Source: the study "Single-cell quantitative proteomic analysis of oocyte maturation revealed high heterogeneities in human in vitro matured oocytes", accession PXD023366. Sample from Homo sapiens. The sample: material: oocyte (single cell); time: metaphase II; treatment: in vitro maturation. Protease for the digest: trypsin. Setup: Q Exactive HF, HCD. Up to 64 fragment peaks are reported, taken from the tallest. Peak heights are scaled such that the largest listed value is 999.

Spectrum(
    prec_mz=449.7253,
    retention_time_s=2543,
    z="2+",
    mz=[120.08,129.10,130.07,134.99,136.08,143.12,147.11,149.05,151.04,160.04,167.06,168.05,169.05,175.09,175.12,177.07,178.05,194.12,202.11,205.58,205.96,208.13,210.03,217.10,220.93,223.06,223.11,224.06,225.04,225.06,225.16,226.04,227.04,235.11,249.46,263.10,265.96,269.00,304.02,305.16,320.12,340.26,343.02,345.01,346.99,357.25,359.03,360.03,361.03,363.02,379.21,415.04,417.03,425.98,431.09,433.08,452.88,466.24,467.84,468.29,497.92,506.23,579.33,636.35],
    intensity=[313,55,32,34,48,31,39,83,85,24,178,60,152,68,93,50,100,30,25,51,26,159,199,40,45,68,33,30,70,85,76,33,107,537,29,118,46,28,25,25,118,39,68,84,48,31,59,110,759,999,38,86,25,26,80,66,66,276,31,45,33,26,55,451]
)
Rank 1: DFGISGFR
Posterior probability: 98%
Intensity explained: 29% | Bond coverage: 5 of 7 | Precursor neutral mass: 897.436 Da | Order taken from the database: D1-F2, G6-F7
Identified fragments:
- immonium F, 120.08
- y1+, 175.12
- a2+, 235.11
- b2+, 263.10
- y2-NH3+, 305.16
- b3+, 320.12
- y3+, 379.21
- y4+, 466.24
- y5+, 579.33
- y6+, 636.35